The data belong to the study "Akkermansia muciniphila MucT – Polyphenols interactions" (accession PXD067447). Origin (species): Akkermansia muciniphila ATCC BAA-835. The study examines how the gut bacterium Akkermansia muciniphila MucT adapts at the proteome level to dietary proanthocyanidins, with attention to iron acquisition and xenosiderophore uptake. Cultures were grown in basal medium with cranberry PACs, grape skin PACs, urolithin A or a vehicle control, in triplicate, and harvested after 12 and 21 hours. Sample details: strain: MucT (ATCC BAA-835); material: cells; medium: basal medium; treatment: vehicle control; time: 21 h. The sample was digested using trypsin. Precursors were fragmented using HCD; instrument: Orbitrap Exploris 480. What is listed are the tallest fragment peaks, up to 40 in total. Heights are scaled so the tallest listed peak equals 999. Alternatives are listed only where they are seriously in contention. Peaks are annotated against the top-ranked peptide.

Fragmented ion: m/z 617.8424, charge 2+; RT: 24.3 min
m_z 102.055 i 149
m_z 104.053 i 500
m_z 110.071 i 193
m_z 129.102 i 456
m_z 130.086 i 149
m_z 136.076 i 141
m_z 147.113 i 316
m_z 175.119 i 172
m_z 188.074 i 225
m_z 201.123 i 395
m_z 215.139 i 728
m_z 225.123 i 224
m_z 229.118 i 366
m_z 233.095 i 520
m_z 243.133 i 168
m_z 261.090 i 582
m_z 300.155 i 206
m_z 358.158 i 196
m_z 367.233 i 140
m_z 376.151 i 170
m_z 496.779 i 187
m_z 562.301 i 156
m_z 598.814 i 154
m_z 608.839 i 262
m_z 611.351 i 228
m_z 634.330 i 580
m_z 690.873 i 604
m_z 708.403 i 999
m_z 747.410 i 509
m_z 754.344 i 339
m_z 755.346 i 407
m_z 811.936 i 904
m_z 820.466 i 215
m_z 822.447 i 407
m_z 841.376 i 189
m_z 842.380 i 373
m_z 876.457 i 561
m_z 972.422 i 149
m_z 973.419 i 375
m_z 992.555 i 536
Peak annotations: y1 (147.113); y5 (611.351); y6 (708.403); y7 (822.447); y9 (992.555); y9(2+) (496.779); b2 (243.133); b3 (300.155); y1-18 (129.102); y1-17 (130.086); b2-18 (225.123); a1 (102.055); a2 (215.139); precursor-18(2+) (608.839); int PHDIV (562.301); H immonium (110.071)
Matches:
1. ELGLNPHDIVK (prob. 0.99)
Modified residues: none | Mass error: -1.2 ppm | Matched intensity: 38% | Bonds covered: 6 of 10 | Taxon: Akkermansia muciniphila | Order taken from the database: E1-L2, H7-V10